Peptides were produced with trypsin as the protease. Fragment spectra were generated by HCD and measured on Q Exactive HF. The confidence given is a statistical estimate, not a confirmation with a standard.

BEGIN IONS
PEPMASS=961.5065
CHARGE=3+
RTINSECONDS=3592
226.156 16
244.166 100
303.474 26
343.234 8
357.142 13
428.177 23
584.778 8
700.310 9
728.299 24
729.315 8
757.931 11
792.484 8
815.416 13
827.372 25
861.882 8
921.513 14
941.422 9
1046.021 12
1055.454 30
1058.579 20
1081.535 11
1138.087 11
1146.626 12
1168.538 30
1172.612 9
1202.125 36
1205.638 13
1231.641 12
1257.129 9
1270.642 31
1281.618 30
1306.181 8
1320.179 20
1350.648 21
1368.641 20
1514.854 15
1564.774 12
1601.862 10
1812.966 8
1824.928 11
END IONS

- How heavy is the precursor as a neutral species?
  Taking the proton mass 1.00728 off the m/z and then multiplying by 3 gives 2881.498 Da.

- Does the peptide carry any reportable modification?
  The answer is yes: cyclisation to pyroglutamate on the N-terminus.

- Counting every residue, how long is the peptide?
  It contains 26 residues.

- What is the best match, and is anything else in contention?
  [Gln->pyro-Glu]-QSSAAYHVNNLLSPVLFHEALQHVPK [firm, 99%]

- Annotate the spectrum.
  226.156,y2-H2O
244.166,y2
343.234,y3
357.142,b4
428.177,b5
584.778,b11++
700.310,a7
728.299,b7
757.931,y13++
792.484,y7
827.372,b8
921.513,y8
941.422,b9
1046.021,b19++
1055.454,b10
1058.579,y9
1081.535,b20++
1138.087,b21++
1146.626,y20++
1168.538,b11
1202.125,b22++
1205.638,y10
1270.642,b23++
1281.618,b12
1320.179,b24++
1350.648,b13-H2O
1368.641,b13
1514.854,y13
1564.774,b15
1601.862,y14
1824.928,b17

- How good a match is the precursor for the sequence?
  Theory gives m/z 961.5031; the error is then +3.5 ppm.